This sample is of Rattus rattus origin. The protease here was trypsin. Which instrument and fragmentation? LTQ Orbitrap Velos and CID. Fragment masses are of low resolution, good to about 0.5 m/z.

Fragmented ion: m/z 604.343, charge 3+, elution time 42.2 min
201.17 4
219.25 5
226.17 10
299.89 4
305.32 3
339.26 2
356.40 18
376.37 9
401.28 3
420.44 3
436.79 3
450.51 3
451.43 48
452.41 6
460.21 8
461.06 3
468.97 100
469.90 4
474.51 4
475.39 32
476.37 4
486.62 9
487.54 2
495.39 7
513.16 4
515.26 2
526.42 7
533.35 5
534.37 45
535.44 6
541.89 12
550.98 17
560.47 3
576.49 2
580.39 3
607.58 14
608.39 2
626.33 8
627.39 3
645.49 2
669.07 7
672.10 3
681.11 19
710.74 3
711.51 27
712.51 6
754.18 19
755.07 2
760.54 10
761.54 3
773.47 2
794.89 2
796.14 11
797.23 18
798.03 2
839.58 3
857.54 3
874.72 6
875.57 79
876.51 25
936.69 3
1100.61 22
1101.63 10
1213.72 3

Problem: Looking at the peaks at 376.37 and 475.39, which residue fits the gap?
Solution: The spacing of 99.02 matches valine (V), whose residue mass is 99.07.

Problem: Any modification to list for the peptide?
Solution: Yes. Mods: an iTRAQ 8-plex tag on the N-terminus, oxidation on M10 and an iTRAQ 8-plex tag on K11.

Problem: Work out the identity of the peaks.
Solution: y(1)(2+) 226.17, y(2)(2+) 299.89, y(3)(2+) 356.40, b(1) 376.37, y(4)(2+) 420.44, y(1) 451.43, y(1) iso1 452.41, y(5)(2+) 468.97, b(2) 475.39, b(2) iso1 476.37, b(7)(2+) 486.62, y(6)(2+) 526.42, b(8)-18(2+) 541.89, b(8)(2+) 550.98, a(3) 560.47, y(2)-18 580.39, b(9)(2+) 607.58, b(4) 645.49, y(9)(2+) 669.07, b(10)(2+) 681.11, y(3) 711.51, y(3) iso1 712.51, b(5) 760.54, b(5) iso1 761.54, y(4) 839.58, b(6)-18 857.54, b(6) 875.57, b(6) iso1 876.51, y(5) 936.69, b(8) 1100.61, b(8) iso1 1101.63, b(9) 1213.72

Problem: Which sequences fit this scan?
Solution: (+304.21)-AVLGDDPQLM(+15.99)K(+304.21)
ID confidence: 0.99

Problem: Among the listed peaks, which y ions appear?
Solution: y1, y2, y3, y4, y5, y6 and y9.

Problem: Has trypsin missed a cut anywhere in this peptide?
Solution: None were missed.

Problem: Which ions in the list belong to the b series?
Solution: b1, b2, b4, b5, b6, b7, b8, b9 and b10.